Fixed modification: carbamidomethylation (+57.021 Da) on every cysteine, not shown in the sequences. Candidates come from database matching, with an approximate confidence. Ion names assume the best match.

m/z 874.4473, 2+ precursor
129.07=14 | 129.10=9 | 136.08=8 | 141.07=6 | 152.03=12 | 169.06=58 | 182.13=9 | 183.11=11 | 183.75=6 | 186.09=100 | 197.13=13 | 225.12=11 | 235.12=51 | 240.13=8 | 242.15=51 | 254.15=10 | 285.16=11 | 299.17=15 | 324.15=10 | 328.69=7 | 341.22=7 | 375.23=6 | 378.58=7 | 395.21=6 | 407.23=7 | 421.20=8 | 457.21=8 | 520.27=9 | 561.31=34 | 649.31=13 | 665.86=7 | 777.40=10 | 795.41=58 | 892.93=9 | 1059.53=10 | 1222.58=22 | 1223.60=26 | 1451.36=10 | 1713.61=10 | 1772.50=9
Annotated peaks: 129.10 is y1-H2O, 136.08 is imm. Y, 169.06 is b2-NH3, 186.09 is b2, 235.12 is int PH, 242.15 is int QL, 299.17 is b3, 324.15 is int HW, 341.22 is int LQV, 375.23 is y3, 421.20 is int PHW, 520.27 is int PHWV, 561.31 is y4, 649.31 is int PHWVE, 777.40 is y6-H2O, 795.41 is y6, 1059.53 is y8, 1222.58 is y9
First choice: GQLQVYTYPHWVEK
P(correct): 0.99
Modifications: none
Elemental formula: C83H118N20O22
Calculated monoisotopic mass: 1746.8730 Da
From protein: Contactin-5 (CNTN5, O94779)
Protein positions: 382-395
Taxon: Homo sapiens
Precursor neutral mass: 1746.880 Da

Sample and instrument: Organism(s): Homo sapiens. Protein cleavage by trypsin. Ions fragmented via HCD.